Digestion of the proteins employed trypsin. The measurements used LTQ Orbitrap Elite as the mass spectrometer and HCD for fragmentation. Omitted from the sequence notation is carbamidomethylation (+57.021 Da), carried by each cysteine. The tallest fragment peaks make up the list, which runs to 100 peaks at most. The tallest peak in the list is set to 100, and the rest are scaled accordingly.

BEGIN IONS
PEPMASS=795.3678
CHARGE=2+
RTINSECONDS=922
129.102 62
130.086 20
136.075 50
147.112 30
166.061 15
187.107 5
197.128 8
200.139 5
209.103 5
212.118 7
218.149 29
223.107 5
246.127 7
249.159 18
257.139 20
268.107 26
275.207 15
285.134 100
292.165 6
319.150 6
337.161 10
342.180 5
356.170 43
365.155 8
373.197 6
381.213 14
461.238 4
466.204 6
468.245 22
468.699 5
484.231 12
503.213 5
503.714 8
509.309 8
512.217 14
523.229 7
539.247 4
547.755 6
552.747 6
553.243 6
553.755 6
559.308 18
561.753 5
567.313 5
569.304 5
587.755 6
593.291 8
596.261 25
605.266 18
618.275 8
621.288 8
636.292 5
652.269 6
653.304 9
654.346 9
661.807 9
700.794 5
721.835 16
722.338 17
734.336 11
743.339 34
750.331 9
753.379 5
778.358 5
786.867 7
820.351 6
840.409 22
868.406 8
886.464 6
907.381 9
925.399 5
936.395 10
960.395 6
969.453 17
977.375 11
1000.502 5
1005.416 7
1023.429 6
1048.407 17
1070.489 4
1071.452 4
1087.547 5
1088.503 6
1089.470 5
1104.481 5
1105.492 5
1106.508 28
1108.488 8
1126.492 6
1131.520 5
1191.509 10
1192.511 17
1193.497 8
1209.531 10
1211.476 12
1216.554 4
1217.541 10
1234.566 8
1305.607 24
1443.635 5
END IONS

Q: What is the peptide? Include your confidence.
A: FHAQHEGESVSYAK
Confidence: very strong, 99%

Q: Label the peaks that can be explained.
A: 129.102 -> y1-18, 130.086 -> y1-17, 136.075 -> imm(Y), 147.112 -> y1, 187.107 -> internal SV, 200.139 -> y2-18, 209.103 -> internal HA, 218.149 -> y2, 257.139 -> a2, 285.134 -> b2, 337.161 -> internal HAQ, 356.170 -> b3, 381.213 -> y3, 466.204 -> internal AQHE, 468.245 -> y4, 468.699 -> b8(2+), 484.231 -> b4, 503.213 -> b9-18(2+), 512.217 -> b9(2+), 552.747 -> b10-18(2+), 553.243 -> b10-17(2+), 553.755 -> y10(2+), 561.753 -> b10(2+), 567.313 -> y5, 593.291 -> a5, 596.261 -> b11-18(2+), 605.266 -> b11(2+), 621.288 -> b5, 653.304 -> y12(2+), 654.346 -> y6, 721.835 -> y13(2+), 722.338 -> a6, 750.331 -> b6, 840.409 -> y8, 936.395 -> b8, 969.453 -> y9, 1005.416 -> b9-18, 1023.429 -> b9, 1088.503 -> y10-18, 1104.481 -> b10-18, 1105.492 -> b10-18 13C, 1106.508 -> y10, 1191.509 -> b11-18, 1192.511 -> b11-17, 1209.531 -> b11, 1216.554 -> y11-18, 1217.541 -> y11-17, 1234.566 -> y11, 1305.607 -> y12, 1443.635 -> b13